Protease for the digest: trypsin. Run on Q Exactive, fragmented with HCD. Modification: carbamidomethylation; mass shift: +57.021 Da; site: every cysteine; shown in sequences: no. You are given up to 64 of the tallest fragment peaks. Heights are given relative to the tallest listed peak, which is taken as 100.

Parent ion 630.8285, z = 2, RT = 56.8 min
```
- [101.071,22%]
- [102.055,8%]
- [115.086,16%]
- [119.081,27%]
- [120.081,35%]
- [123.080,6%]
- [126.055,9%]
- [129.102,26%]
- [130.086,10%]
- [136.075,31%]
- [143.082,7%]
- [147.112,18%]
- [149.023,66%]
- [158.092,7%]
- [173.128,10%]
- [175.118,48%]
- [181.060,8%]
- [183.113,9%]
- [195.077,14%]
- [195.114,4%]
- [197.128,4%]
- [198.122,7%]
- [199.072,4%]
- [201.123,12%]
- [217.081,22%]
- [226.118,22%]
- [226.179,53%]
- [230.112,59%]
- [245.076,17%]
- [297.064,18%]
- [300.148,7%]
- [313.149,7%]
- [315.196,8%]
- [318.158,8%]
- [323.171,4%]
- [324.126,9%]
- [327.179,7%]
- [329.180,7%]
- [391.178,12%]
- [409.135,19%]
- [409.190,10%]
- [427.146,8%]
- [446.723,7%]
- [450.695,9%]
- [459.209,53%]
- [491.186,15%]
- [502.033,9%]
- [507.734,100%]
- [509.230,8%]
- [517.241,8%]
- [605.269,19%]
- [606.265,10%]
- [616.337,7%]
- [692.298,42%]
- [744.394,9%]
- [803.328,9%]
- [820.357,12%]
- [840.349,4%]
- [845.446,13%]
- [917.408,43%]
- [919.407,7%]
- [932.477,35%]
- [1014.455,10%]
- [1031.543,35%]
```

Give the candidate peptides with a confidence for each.
TQVSTQAEQLR - 99%

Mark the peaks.
- b2, 230.112
- y1, 175.118
- y9, 1031.543
- y8, 932.477
- Q immonium, 101.071
- y7, 845.446
- y6, 744.394
- E immonium, 102.055
- y1-NH3, 158.092
- y5, 616.337
- b3, 329.180

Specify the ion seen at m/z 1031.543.
What appears at m/z 1031.543 is y9, namely the last 9 residues (VSTQAEQLR), charge 1+.